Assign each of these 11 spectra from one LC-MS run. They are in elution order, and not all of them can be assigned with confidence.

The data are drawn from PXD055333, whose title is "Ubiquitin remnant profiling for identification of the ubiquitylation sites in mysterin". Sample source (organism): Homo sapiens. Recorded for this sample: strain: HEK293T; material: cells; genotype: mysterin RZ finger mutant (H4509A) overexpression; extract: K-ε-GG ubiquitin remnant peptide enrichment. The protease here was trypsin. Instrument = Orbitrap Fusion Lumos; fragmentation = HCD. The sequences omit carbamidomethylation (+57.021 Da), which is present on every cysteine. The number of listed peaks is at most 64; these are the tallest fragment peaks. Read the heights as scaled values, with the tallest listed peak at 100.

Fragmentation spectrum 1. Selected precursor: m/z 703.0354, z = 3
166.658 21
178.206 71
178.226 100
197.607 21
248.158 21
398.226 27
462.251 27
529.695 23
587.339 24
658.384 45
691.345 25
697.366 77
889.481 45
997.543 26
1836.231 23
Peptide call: NSQK[GG]IDRLDGAHAPELTK
Match confidence: probable, 90%
Lower-ranked matches: none close
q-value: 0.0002; Source protein: Glutaredoxin-3 (GLRX3, O76003)
Explained peaks: 697.366 (precursor-NH3+++), 658.384 (y6), 889.481 (y15++), 398.226 (y7++), 462.251 (y9++), 587.339 (y5), 248.158 (y2)

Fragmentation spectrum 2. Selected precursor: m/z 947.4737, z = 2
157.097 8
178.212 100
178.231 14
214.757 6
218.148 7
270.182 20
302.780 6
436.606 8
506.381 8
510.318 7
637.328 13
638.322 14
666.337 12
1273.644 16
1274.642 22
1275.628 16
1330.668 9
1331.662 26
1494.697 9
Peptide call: GVLMYGPPGCGK[GG]TMLAK
Match confidence: probable, 90%
Lower-ranked matches: none close
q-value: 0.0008; Source protein: 26S proteasome regulatory subunit 6B (PSMC4, P43686)
Explained peaks: 1274.642 (y11 iso1), 270.182 (b3), 1273.644 (y11), 637.328 (y11++), 1330.668 (y12), 157.097 (b2), 218.148 (y2)

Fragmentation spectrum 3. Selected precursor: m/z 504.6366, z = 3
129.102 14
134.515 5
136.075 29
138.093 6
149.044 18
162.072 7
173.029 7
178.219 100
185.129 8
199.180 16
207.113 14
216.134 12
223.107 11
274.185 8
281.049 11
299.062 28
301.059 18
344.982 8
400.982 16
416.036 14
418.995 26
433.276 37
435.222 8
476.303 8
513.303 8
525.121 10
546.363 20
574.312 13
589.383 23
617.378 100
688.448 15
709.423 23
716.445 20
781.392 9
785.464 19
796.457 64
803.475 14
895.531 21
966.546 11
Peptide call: RLSFLVSYIASKK
Match confidence: probable, 90%
Lower-ranked matches: none close
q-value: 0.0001; Source protein: Glutamine--tRNA ligase (QARS1, P47897)
Explained peaks: 617.378 (b5), 796.457 (y7), 433.276 (y4), 136.075 (Y immonium), 709.423 (y6), 589.383 (a5), 895.531 (y8), 546.363 (y5), 716.445 (b6), 785.464 (b7-H2O), 688.448 (a6), 129.102 (y1-H2O), 803.475 (b7), 216.134 (int SK), 966.546 (b8), 185.129 (int IA), 435.222 (int SYIA)

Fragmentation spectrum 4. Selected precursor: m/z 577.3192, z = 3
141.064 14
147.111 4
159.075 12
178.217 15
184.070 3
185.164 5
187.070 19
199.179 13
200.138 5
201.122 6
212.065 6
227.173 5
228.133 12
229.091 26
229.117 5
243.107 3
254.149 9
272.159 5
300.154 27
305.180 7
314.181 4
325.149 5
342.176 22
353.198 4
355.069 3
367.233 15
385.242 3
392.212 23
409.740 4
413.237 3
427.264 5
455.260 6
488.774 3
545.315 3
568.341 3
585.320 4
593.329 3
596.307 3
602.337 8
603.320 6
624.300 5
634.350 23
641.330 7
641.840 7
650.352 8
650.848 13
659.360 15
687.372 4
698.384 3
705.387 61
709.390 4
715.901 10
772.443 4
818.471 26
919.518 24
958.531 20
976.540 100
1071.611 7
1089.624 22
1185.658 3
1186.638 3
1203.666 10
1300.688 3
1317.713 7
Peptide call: ADLINNLGTIAK[GG]SGTK
Match confidence: secure, 99%
Lower-ranked matches: none close
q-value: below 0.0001
Explained peaks: 976.540 (y9), 705.387 (y6), 300.154 (b3), 818.471 (y7), 229.091 (int NN), 919.518 (y8), 634.350 (y5), 392.212 (y4), 342.176 (int INN), 1089.624 (y10), 958.531 (y9-H2O), 187.070 (b2), 659.360 (y12++), 199.179 (int LI-CO), 650.848 (y12-NH3++), 159.075 (a2), 228.133 (int IN), 715.901 (y13++), 1203.666 (y11), 650.352 (y12-H2O++), 602.337 (y11++), 305.180 (y3), 1317.713 (y12), 1071.611 (y10-H2O), 641.330 (b6), 201.122 (int DL-CO), 455.260 (int LINN), 624.300 (b6-NH3), 227.173 (int LI), 272.159 (a3), 200.138 (int IN-CO), 427.264 (int IAK[GG]), 229.117 (int DL), 772.443 (y14++), 409.740 (y7++), 314.181 (int AK[GG]), 147.111 (y1), 353.198 (y6++), 687.372 (y6-H2O), 593.329 (y11-H2O++), 545.315 (y10++), 385.242 (a4), 488.774 (y9++), 1186.638 (y11-NH3), 413.237 (b4), 1300.688 (y12-NH3), 1185.658 (y11-H2O)

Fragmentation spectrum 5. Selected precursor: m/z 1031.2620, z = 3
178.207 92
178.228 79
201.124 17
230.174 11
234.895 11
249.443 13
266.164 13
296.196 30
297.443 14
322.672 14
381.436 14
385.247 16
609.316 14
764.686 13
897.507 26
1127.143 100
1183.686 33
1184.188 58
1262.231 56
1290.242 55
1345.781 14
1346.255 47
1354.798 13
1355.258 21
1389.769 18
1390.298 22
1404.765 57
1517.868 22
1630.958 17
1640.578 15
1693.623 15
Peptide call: VTIAQGGVLPNIQAVLLPKKTESHHK[GG]AK
Match confidence: outside chance, 35%
Lower-ranked matches: VTIAQGGVLPNIQAVLLPKK[GG]TESHHKAK (outside chance, 35%); VTIAQGGVLPNIQAVLLPK[GG]KTESHHKAK (outside chance, 20%)
Explained peaks under the best match: 1127.143 (y19++), 1184.188 (y20++ iso1), 1404.765 (y11), 1290.242 (y23++), 1183.686 (y20++), 296.196 (b3-H2O), 1517.868 (y12), 1389.769 (y25++), 201.124 (b2), 1630.958 (y13), 385.247 (b4), 1345.781 (y24-NH3++)

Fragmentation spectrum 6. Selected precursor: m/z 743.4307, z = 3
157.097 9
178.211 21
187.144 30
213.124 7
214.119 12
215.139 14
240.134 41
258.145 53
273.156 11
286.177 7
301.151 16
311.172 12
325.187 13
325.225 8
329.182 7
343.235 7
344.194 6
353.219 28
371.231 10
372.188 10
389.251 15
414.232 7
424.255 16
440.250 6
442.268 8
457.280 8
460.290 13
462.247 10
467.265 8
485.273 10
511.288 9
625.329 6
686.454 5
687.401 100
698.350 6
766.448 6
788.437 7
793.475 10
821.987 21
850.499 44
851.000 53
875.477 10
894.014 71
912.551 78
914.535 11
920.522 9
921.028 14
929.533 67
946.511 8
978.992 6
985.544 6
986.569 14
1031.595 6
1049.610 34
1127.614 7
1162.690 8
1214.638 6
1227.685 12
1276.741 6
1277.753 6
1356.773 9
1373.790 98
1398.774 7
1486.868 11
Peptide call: GVTIASGGVLPNIHPELLAK[GG]K
Match confidence: secure, 99%
Lower-ranked matches: none close
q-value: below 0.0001; Source protein: Core histone macro-H2A.1 (MACROH2A1, O75367)
Explained peaks: 687.401 (y11++), 1373.790 (y11), 912.551 (y7), 894.014 (y16++), 929.533 (y17++), 851.000 (y15++ iso1), 258.145 (b3), 850.499 (y15++), 240.134 (b3-H2O), 1049.610 (y8), 187.144 (int TI-CO), 353.219 (b4-H2O), 821.987 (y14++), 424.255 (b5-H2O), 301.151 (int SGGV), 389.251 (y2), 215.139 (int TI), 921.028 (y17-NH3++), 325.187 (int LPN), 460.290 (y3), 214.119 (int GGV), 1486.868 (y12), 462.247 (int PNIH), 371.231 (b4), 793.475 (y13++), 920.522 (b19++), 511.288 (b6-H2O), 157.097 (b2), 1356.773 (y11-NH3), 1162.690 (y9), 442.268 (b5), 343.235 (a4), 286.177 (int TIA), 329.182 (int IASG), 625.329 (b8-H2O), 1277.753 (y10 iso1), 1276.741 (y10), 1031.595 (y8-H2O), 766.448 (int PELLAK[GG]), 686.454 (y5)

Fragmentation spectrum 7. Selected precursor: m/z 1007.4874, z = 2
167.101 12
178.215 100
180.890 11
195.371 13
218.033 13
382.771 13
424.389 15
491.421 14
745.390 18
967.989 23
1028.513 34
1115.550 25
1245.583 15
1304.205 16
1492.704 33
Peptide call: GFAFVTFESPADAK[GG]DAAR
Match confidence: uncertain, 60%
Lower-ranked matches: something else (uncertain, 40%)
Explained peaks: 1028.513 (y9), 1492.704 (y13), 1115.550 (y10), 745.390 (y6)

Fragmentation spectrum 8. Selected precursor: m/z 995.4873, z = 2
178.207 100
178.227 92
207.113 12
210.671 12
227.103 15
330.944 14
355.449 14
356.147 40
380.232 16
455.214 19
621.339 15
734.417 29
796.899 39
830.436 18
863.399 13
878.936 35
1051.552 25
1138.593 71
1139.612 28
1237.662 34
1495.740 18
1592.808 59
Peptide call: SFYPEEVSSMVLTK[GG]MK
Match confidence: probable, 85%
Lower-ranked matches: SFYPEEVSSMVLTKMK[GG] (outside chance, 5%)
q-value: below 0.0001; Source protein: Heat shock cognate 71 kDa protein (HSPA8, P11142)
Explained peaks under the best match: 1138.593 (y9), 1592.808 (y13), 356.147 (int PEE), 796.899 (y13++), 1237.662 (y10), 734.417 (y5), 1051.552 (y8), 455.214 (int PEEV), 1495.740 (y12), 621.339 (y4), 227.103 (int PE), 207.113 (a2)

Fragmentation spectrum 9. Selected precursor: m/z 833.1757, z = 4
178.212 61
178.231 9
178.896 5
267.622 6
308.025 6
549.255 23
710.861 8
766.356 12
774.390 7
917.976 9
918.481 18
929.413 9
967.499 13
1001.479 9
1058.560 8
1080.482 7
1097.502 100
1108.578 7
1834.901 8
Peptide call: MK[GG]EIAEAYLGKTVTNAVVTVPAYFNDSQR
Match confidence: outside chance, 30%
Lower-ranked matches: MKEIAEAYLGK[GG]TVTNAVVTVPAYFNDSQR (outside chance, 25%); something else (uncertain, 45%)
Explained peaks under the best match: 1097.502 (y9), 549.255 (y9++), 918.481 (b16++ iso1), 967.499 (b17++), 766.356 (y6), 917.976 (b16++), 929.413 (y7), 1058.560 (b19-H2O++), 1080.482 (y9-NH3), 1108.578 (b20-NH3++)

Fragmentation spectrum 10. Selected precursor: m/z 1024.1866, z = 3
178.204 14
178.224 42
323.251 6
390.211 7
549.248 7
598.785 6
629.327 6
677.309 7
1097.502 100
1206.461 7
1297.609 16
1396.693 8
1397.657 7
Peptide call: EIAEAYLGK[GG]TVTNAVVTVPAYFNDSQR
Match confidence: uncertain, 60%
Lower-ranked matches: something else (uncertain, 40%)
Explained peaks: 1097.502 (y9), 1297.609 (y11), 1396.693 (y12), 677.309 (b6), 549.248 (y9++), 390.211 (y3), 598.785 (y10++)

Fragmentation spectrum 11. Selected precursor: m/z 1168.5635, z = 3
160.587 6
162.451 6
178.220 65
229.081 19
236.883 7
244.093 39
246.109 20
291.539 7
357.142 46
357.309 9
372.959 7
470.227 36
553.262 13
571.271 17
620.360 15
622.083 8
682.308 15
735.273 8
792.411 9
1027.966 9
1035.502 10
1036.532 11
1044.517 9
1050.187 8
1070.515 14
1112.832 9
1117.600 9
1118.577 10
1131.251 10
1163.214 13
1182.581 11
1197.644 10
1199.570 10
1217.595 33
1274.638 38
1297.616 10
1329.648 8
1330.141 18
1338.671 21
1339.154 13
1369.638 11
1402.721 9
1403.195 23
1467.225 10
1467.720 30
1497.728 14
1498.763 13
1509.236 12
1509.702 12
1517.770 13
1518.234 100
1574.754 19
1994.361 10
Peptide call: [Acetyl]-ADQLTEEQIAEFK[GG]EAFSLFDKDGDGTITTK
Match confidence: probable, 85%
Lower-ranked matches: something else (outside chance, 15%)
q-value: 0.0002; Source protein: Calmodulin-1 (CALM1, P0DP23)
Explained peaks: 357.142 (b3), 470.227 (b4), 1217.595 (y21++), 1467.720 (y25++ iso1), 229.081 (b2), 1330.141 (y23-NH3++ iso1), 571.271 (b5), 620.360 (y6), 682.308 (b6-H2O), 1497.728 (y14), 1070.515 (b9), 553.262 (b5-H2O), 1509.236 (y26-NH3++), 1297.616 (y12), 1035.502 (y18-NH3++), 1467.225 (y25++), 792.411 (y8), 1329.648 (y23-NH3++)